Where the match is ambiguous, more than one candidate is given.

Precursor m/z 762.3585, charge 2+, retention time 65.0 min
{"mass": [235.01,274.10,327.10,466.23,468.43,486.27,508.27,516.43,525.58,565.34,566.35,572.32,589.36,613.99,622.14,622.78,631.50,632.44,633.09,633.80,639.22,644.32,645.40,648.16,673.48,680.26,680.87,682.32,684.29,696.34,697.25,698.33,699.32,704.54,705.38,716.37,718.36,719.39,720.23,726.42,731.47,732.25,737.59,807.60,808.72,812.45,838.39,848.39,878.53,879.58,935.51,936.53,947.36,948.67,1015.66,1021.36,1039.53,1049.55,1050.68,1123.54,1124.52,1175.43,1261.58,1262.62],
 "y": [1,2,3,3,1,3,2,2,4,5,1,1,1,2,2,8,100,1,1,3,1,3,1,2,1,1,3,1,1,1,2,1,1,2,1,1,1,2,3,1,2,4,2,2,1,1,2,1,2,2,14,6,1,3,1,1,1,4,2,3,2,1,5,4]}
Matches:
1. YVPDNPTGDVYQR - 99%
Mods: none
Chemical formula: C67H98N18O23
Theoretical neutral mass: 1522.7052 Da
Explained intensity: 64%
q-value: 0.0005
Neutral mass: 1522.702 Da
Order taken from the database: P3-D4, P6-D9, Y11-R13
Labelled peaks: [(466.23, "y3"), (516.43, "y9-H2O 2+"), (565.34, "y4"), (566.35, "y4 iso1"), (622.78, "y11-H2O 2+ or y11-NH3 2+"), (631.50, "y11 2+"), (680.87, "y12 2+"), (719.39, "y6-H2O"), (935.51, "y8"), (936.53, "y8 iso1"), (1049.55, "y9"), (1050.68, "y9 iso1"), (1261.58, "y11"), (1262.62, "y11 iso1")]

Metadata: Species in the dataset: Triticum aestivum and [Pennisetum] glaucum subsp. monodii. Comparative physiological and proteomic study of drought stress responses in drought-tolerant and susceptible genotypes of pearl millet (843-22B, ICTP8203) and wheat (White Fife, TRI 5630). Roots, leaves and seeds were collected from well-watered control and drought-stressed plants with four biological replicates per condition to define stay-green and senescence proteome signatures. Sample conditions: extract: total protein, SDS-PAGE pre-fractionated, in-gel tryptic digest. The peptides come from proteins digested with trypsin. Precursors were fragmented using CID; instrument: LTQ Orbitrap Elite. Fragment masses are of low resolution, good to about 0.5 m/z.